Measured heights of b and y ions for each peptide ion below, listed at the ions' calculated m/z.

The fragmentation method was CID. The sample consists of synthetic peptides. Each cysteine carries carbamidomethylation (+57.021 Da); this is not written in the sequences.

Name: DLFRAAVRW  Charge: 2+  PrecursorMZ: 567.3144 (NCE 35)
205.097 [10%] <y1>
229.118 [2%] <b2>
361.198 [4%] <y2>
453.259 [5%] <y7²⁺>
460.267 [6%] <y3>
465.269 [19%] <b8²⁺>
509.801 [100%] <y8²⁺>
531.304 [7%] <y4>
532.288 [6%] <b4>
602.341 [12%] <y5>
603.325 [4%] <b5>
674.362 [5%] <b6>
758.442 [2%] <y6>
773.430 [10%] <b7>
929.532 [7%] <b8>

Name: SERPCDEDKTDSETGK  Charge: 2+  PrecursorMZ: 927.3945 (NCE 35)
305.182 [7%] <y3>
373.183 [10%] <b3>
433.217 [1%] <y8²⁺>
434.225 [1%] <y4>
521.257 [48%] <y5>
559.233 [2%] <b9²⁺>
612.765 [1%] <y11²⁺>
630.266 [2%] <b5>
636.284 [7%] <y6>
667.270 [5%] <b11²⁺>
710.786 [3%] <b12²⁺>
737.331 [19%] <y7>
741.307 [1%] <y13²⁺>
745.293 [100%] <b6>
775.307 [6%] <b13²⁺>
819.357 [13%] <y14²⁺>
825.831 [2%] <b14²⁺>
854.342 [13%] <b15²⁺>
865.426 [54%] <y8>
874.336 [18%] <b7>
883.879 [10%] <y15²⁺>
980.453 [9%] <y9>
989.363 [66%] <b8>
1109.496 [36%] <y10>
1117.458 [33%] <b9>
1218.505 [6%] <b10>
1333.532 [64%] <b11>
1420.564 [3%] <b12>
1481.606 [9%] <y13>
1549.607 [12%] <b13>
1650.655 [1%] <b14>

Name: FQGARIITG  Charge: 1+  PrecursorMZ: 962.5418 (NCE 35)
276.134 [4%] <b2>
333.156 [6%] <b3>
403.255 [2%] <y4>
404.193 [5%] <b4>
559.356 [4%] <y5>
560.294 [71%] <b5>
630.393 [12%] <y6>
673.378 [19%] <b6>
687.415 [19%] <y7>
786.462 [18%] <b7>
815.473 [10%] <y8>
887.510 [100%] <b8>

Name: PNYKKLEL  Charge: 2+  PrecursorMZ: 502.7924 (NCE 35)
212.103 [26%] <b2>
261.145 [4%] <y2>
315.713 [1%] <y5²⁺>
316.182 [8%] <b5²⁺>
372.724 [8%] <b6²⁺>
374.229 [4%] <y3>
375.166 [17%] <b3>
397.245 [3%] <y6²⁺>
437.245 [100%] <b7²⁺>
454.266 [41%] <y7²⁺>
630.419 [20%] <y5>
631.356 [12%] <b5>
744.440 [16%] <b6>
793.482 [36%] <y6>
873.483 [7%] <b7>
907.525 [11%] <y7>

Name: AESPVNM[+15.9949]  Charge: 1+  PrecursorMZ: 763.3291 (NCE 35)
280.096 [15%] <y2>
379.165 [2%] <y3>
476.217 [100%] <y4>
484.240 [5%] <b5>
563.249 [48%] <y5>
598.283 [21%] <b6>

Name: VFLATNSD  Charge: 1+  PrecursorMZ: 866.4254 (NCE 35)
247.144 [3%] <b2>
335.120 [7%] <y3>
360.228 [18%] <b3>
431.265 [29%] <b4>
436.167 [41%] <y4>
507.205 [60%] <y5>
532.313 [44%] <b5>
620.289 [91%] <y6>
646.356 [95%] <b6>
733.388 [100%] <b7>
767.357 [7%] <y7>

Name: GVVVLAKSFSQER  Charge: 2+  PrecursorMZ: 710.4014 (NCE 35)
256.166 [14%] <b3>
304.162 [2%] <y2>
355.234 [13%] <b4>
432.220 [5%] <y3>
441.227 [6%] <y7²⁺>
468.318 [11%] <b5>
476.746 [2%] <y8²⁺>
494.795 [7%] <b10²⁺>
519.252 [14%] <y4>
533.288 [13%] <y9²⁺>
539.355 [17%] <b6>
582.822 [28%] <y10²⁺>
623.346 [1%] <b12²⁺>
632.356 [20%] <y11²⁺>
666.321 [25%] <y5>
667.450 [10%] <b7>
753.353 [100%] <y6>
754.482 [44%] <b8>
881.448 [58%] <y7>
901.551 [3%] <b9>
952.485 [72%] <y8>
988.583 [2%] <b10>
1065.569 [34%] <y9>
1116.641 [1%] <b11>
1164.637 [9%] <y10>
1245.684 [4%] <b12>
1263.706 [2%] <y11>

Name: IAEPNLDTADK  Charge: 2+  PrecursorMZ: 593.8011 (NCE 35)
185.128 [13%] <b2>
262.140 [2%] <y2>
314.171 [20%] <b3>
333.177 [2%] <y3>
388.693 [3%] <y7²⁺>
411.224 [1%] <b4>
434.225 [6%] <y4>
437.219 [18%] <y8²⁺>
501.741 [14%] <y9²⁺>
537.259 [3%] <y10²⁺>
549.251 [18%] <y5>
638.351 [3%] <b6>
662.336 [3%] <y6>
753.378 [3%] <b7>
776.378 [5%] <y7>
854.425 [1%] <b8>
873.431 [100%] <y8>
925.463 [2%] <b9>
1002.474 [24%] <y9>
1040.490 [3%] <b10>
1073.511 [7%] <y10>

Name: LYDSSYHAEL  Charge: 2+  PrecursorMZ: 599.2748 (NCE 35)
261.145 [3%] <y2>
277.155 [20%] <b2>
332.182 [2%] <y3>
392.182 [17%] <b3>
433.688 [5%] <b7²⁺>
461.201 [3%] <y8²⁺>
469.241 [6%] <y4>
479.214 [5%] <b4>
533.727 [58%] <b9²⁺>
542.733 [9%] <y9²⁺>
566.246 [9%] <b5>
632.304 [8%] <y5>
719.336 [9%] <y6>
729.309 [2%] <b6>
806.368 [23%] <y7>
866.368 [7%] <b7>
921.395 [100%] <y8>
937.405 [10%] <b8>
1066.448 [17%] <b9>
1084.458 [7%] <y9>

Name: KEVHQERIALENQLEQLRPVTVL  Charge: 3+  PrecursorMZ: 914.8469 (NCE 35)
332.218 [1%] <y3>
357.213 [2%] <b3>
454.241 [3%] <b7²⁺>
463.295 [2%] <y8²⁺>
494.272 [5%] <b4>
510.783 [3%] <b8²⁺>
528.339 [14%] <y5>
546.301 [10%] <b9²⁺>
584.358 [1%] <y10²⁺>
602.844 [9%] <b10²⁺>
622.331 [7%] <b5>
667.365 [16%] <b11²⁺>
684.440 [26%] <y6>
724.386 [8%] <b12²⁺>
751.373 [5%] <b6>
769.930 [4%] <y13²⁺>
788.416 [34%] <b13²⁺>
797.524 [18%] <y7>
826.473 [8%] <y14²⁺>
844.958 [49%] <b14²⁺>
861.991 [27%] <y15²⁺>
907.474 [2%] <b7>
925.583 [19%] <y8>
973.508 [16%] <b16²⁺>
996.584 [9%] <y17²⁺>
1020.559 [3%] <b8>
1030.050 [46%] <b17²⁺>
1054.625 [31%] <y9>
1061.105 [10%] <y18²⁺>
1091.596 [5%] <b9>
1108.101 [100%] <b18²⁺>
1125.134 [7%] <y19²⁺>
1156.627 [1%] <b19²⁺>
1167.710 [27%] <y10>
1193.664 [30%] <y20²⁺>
1204.680 [6%] <b10>
1206.161 [17%] <b20²⁺>
1243.198 [29%] <y21²⁺>
1256.685 [11%] <b21²⁺>
1295.768 [3%] <y11>
1306.219 [2%] <b22²⁺>
1307.719 [18%] <y22²⁺>
1333.722 [5%] <b11>
1409.811 [7%] <y12>
1447.765 [2%] <b12>
1538.854 [3%] <y13>
1651.938 [2%] <y14>

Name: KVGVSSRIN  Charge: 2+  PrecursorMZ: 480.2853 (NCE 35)
228.171 [10%] <b2>
357.716 [6%] <b7²⁺>
384.261 [10%] <b4>
402.246 [6%] <y3>
414.259 [23%] <b8²⁺>
416.238 [3%] <y8²⁺>
489.278 [6%] <y4>
576.310 [42%] <y5>
675.378 [6%] <y6>
714.426 [3%] <b7>
732.400 [100%] <y7>
831.468 [58%] <y8>

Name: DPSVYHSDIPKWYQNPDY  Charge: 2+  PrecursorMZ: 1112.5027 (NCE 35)
508.204 [12%] <y4>
562.251 [2%] <b5>
636.262 [3%] <y5>
699.310 [3%] <b6>
786.342 [7%] <b7>
799.326 [1%] <y6>
831.881 [2%] <y13²⁺>
858.904 [2%] <b14²⁺>
901.369 [9%] <b8>
913.413 [5%] <y14²⁺>
915.926 [2%] <b15²⁺>
964.452 [7%] <b16²⁺>
985.405 [3%] <y7>
1006.463 [8%] <y16²⁺>
1014.453 [29%] <b9>
1054.989 [100%] <y17²⁺>
1210.553 [25%] <y9>
1239.600 [2%] <b11>
1323.637 [8%] <y10>
1438.664 [1%] <y11>
1525.696 [5%] <y12>
1588.743 [4%] <b13>
1662.755 [3%] <y13>
1716.802 [11%] <b14>
1825.818 [2%] <y14>

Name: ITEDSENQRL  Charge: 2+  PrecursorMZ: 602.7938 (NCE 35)
215.139 [27%] <b2>
288.203 [28%] <y2>
344.182 [4%] <b3>
373.693 [2%] <y6²⁺>
416.262 [26%] <y3>
431.207 [2%] <y7²⁺>
459.209 [29%] <b4>
495.728 [30%] <y8²⁺>
530.305 [43%] <y4>
537.247 [100%] <b9²⁺>
546.241 [49%] <b5>
659.347 [25%] <y5>
675.283 [10%] <b6>
746.379 [52%] <y6>
789.326 [8%] <b7>
861.406 [63%] <y7>
917.385 [9%] <b8>
990.449 [95%] <y8>
1073.486 [4%] <b9>
1091.496 [14%] <y9>